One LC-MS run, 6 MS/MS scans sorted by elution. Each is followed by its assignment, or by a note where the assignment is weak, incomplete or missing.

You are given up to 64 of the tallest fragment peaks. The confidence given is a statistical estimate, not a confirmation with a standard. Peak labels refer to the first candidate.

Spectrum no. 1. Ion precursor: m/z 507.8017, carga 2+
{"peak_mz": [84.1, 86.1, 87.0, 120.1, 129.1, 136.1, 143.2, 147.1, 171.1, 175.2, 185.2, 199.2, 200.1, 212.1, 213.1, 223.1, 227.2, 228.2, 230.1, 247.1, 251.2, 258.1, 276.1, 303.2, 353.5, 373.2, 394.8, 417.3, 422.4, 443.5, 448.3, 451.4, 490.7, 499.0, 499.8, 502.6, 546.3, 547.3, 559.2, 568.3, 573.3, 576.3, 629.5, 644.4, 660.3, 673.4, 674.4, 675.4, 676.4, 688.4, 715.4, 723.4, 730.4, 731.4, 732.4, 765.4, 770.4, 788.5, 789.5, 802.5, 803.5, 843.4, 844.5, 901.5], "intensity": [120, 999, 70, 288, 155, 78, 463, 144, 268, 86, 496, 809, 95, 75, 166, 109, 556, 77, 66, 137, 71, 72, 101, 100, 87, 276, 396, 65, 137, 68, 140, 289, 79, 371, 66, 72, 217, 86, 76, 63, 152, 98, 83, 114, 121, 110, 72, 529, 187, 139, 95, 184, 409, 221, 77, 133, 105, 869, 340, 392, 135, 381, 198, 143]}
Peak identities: 147.1 is y1 +K, 303.2 is y2 +R, 417.3 is y3 +N, 546.3 is y4 +E, 675.4 is y5 +E, 788.5 is y6 +I, 394.8 is y6++, 901.5 is y7 +L, 227.2 is b2 +IL, 129.1 is y1-H2O, 770.4 is y6-H2O, 199.2 is a2, 451.4 is b4-H2O or y7++, 499.0 is precursor-H2O++, 547.3 is y4 isotope, 676.4 is y5 isotope, 789.5 is y6 isotope
Likeliest peptide: ILIEENRK (prob. 98%)
Mods: none
Molecular formula: C44H79N13O14

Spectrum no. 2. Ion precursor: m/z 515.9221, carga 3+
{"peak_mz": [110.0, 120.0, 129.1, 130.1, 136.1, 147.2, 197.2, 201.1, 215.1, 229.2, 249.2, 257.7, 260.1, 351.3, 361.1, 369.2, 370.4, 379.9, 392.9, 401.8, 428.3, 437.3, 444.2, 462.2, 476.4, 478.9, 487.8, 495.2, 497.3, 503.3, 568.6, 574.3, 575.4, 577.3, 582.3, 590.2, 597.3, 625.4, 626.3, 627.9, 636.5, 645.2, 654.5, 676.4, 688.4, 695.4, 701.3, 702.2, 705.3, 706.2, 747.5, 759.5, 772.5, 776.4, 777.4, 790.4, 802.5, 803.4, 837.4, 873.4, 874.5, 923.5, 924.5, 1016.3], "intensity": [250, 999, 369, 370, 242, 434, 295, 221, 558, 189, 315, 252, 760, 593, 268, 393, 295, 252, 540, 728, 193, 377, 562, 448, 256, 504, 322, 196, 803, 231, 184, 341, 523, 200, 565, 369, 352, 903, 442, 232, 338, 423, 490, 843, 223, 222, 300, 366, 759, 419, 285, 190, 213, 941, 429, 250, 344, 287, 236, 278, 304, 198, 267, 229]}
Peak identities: 147.2 is y1 +K, 590.2 is y6, 802.5 is b9, 401.8 is b9++, 478.9 is b11++ +GP, 129.1 is y1-H2O, 392.9 is b9-H2O++, 577.3 is b14-H2O++, 215.1 is a2
Likeliest peptide: QNGSASSVAGPASGLDK (prob. 40%)

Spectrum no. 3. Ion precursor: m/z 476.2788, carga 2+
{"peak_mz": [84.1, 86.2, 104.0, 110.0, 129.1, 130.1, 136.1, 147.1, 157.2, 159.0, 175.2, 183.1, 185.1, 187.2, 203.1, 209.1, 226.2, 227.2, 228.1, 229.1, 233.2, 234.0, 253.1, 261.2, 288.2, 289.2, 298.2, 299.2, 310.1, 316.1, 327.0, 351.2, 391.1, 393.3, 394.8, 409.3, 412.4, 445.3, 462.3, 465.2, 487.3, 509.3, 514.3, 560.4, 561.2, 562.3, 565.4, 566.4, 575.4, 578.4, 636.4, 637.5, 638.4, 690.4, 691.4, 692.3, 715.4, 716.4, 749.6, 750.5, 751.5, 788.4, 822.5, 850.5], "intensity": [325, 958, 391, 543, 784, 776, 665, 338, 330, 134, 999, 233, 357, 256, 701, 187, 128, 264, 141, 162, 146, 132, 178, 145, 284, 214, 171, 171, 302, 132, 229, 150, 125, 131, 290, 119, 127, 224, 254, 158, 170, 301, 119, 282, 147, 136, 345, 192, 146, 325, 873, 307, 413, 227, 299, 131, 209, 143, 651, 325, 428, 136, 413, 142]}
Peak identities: none made
Likeliest peptide: no reliable match

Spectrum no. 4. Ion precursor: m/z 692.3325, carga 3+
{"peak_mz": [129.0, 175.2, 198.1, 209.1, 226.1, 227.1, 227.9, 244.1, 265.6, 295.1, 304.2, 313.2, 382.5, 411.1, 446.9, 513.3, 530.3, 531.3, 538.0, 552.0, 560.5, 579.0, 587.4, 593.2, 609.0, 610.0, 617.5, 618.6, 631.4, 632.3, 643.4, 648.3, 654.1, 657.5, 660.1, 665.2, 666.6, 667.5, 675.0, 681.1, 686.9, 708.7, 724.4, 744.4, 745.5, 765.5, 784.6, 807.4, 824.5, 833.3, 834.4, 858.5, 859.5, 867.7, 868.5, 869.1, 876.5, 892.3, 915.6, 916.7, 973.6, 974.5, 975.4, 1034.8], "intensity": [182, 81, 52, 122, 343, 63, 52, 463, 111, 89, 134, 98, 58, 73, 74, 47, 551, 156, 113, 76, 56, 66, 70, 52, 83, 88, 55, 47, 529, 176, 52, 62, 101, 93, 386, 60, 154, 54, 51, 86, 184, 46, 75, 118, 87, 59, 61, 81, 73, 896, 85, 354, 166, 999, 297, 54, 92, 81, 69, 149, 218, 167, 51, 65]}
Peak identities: 175.2 is y1 +R, 681.1 is y11++, 858.5 is y14++ +LDQ, 916.7 is y15++ +D, 654.1 is y16+++ +K, 244.1 is b2 +DK, 587.4 is b5 +DLD, 973.6 is b8 +QEE, 513.3 is y4-H2O, 226.1 is b2-H2O, 974.5 is b8 isotope
Likeliest peptide: DKDLDQEEM(+15.99)HSSLRSLR (prob. 30%); LERDDDLETC(+57.02)GSPGGLKGR (prob. 25%)

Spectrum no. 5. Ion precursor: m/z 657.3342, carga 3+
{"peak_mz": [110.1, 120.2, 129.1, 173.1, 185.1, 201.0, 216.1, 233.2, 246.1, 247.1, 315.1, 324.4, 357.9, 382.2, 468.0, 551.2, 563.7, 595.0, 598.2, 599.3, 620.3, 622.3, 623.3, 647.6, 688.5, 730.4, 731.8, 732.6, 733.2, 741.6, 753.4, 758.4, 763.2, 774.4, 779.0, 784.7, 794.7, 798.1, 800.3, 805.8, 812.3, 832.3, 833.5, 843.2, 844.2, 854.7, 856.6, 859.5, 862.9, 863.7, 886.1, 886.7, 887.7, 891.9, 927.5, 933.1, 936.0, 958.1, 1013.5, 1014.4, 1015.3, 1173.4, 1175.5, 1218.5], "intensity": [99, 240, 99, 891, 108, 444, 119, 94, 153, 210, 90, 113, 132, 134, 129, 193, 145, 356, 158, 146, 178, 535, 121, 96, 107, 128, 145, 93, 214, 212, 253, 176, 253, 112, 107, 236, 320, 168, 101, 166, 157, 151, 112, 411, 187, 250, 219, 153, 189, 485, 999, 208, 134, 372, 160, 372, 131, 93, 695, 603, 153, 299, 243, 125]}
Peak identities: none made
Likeliest peptide: no peptide assigned

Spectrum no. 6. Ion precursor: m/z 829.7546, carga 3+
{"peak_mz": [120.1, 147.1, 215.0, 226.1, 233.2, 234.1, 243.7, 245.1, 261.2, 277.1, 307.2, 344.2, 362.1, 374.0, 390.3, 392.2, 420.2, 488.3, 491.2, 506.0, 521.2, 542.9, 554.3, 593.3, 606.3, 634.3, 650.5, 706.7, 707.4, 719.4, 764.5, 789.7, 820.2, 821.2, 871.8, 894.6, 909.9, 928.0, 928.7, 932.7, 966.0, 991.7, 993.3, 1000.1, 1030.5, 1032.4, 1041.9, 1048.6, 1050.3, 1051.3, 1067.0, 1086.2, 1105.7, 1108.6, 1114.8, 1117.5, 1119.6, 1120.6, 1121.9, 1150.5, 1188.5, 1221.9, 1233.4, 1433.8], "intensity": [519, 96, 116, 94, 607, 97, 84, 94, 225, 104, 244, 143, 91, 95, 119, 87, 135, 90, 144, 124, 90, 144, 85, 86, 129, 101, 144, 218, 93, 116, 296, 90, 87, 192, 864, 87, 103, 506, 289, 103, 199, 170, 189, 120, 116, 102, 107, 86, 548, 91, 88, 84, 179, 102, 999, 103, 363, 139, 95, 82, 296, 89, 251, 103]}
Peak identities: none made
Likeliest peptide: unassigned

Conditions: The specimen is from Homo sapiens. Proteins were subjected to digestion with trypsin. The measurements used Orbitrap Eclipse as the mass spectrometer and HCD for fragmentation. The fragment scans are low resolution (about ±0.5 m/z).